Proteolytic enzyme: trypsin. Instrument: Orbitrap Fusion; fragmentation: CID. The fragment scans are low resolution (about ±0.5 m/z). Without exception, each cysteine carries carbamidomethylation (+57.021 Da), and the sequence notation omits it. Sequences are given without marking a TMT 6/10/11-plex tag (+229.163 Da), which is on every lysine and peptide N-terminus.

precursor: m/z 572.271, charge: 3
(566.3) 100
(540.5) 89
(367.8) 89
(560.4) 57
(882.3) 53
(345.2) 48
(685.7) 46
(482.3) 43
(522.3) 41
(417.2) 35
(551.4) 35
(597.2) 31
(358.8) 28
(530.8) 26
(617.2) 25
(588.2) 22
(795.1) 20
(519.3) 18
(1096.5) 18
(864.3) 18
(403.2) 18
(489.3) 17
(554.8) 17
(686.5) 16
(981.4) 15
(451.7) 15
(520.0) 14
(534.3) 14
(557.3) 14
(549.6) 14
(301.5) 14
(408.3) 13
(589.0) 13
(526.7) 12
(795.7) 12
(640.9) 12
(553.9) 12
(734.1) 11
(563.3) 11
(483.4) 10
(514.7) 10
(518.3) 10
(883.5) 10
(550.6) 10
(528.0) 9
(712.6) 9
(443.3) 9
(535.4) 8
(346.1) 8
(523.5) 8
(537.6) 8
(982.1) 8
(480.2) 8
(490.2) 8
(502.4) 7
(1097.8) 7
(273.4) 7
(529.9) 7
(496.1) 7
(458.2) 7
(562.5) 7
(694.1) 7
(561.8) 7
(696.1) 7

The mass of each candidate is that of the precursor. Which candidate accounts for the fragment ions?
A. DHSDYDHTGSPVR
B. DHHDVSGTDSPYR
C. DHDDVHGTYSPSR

B

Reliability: 0.99
Peak assignments: parent-18(3+) (566.3) | b4(2+) (367.8) | y8 (882.3) | b1 (345.2) | y12(2+) (685.7) | b2 (482.3) | y4 (522.3) | b5(2+) or y3-18 (417.2) | b9(2+) (597.2) | b8-18(2+) (530.8) | y11(2+) (617.2) | y10 (1096.5) | b7(2+) (489.3) | y9 (981.4) | b6-18(2+) or y12-18(3+) (451.7) | b10(2+) (640.9) | b2 M+1 (483.4) | y8 M+1 (883.5)